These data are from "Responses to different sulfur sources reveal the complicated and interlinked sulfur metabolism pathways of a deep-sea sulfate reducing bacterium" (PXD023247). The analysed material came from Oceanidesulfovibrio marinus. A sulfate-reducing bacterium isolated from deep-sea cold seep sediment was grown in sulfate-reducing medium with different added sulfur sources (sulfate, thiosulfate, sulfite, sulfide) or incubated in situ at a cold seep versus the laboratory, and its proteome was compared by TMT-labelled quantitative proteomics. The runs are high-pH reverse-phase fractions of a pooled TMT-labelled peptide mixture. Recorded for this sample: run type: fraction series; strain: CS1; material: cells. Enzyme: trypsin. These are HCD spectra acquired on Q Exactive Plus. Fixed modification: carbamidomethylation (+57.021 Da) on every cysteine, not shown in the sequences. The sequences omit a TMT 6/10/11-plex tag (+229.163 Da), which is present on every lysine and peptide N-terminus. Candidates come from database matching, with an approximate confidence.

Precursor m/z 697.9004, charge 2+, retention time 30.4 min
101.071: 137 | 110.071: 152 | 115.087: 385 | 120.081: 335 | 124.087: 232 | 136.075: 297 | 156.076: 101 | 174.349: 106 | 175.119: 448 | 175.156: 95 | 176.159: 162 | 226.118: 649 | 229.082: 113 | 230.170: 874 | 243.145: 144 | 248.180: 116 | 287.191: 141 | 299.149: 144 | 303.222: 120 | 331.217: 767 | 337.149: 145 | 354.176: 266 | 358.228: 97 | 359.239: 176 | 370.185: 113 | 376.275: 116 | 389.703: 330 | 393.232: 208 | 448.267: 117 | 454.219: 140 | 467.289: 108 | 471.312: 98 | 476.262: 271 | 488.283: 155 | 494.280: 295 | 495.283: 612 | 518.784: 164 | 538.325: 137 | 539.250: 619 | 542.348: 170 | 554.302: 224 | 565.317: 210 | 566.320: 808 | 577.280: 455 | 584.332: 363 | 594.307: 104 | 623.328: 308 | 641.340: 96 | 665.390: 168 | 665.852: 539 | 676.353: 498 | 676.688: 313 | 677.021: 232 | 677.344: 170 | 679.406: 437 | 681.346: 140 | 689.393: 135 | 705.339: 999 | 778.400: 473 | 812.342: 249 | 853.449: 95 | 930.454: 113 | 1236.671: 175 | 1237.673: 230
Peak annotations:
y1 +R	175.119
y3 +AL	359.239
y4 +E	488.283
y7 +HVE	853.449
b1 +G	287.191
b2 +A	358.228
b3 +L	471.312
b4 +A	542.348
b5 +H	679.406
b8++ +VEE	518.784
b9++ +A	554.302
prec-NH3++	689.393
imm. H	110.071
tag ion	230.170
Best candidate: GALAHVEEALR (confidence 0.90)
Mods: only the fixed ones | Molecular formula: C58[13C]4H104N17[15N]O18 | Mass error: -1.3 ppm | Explained intensity: 19% | Cleavages seen: 9 of 10 | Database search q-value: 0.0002 | Stretches of unproven order: V6-E7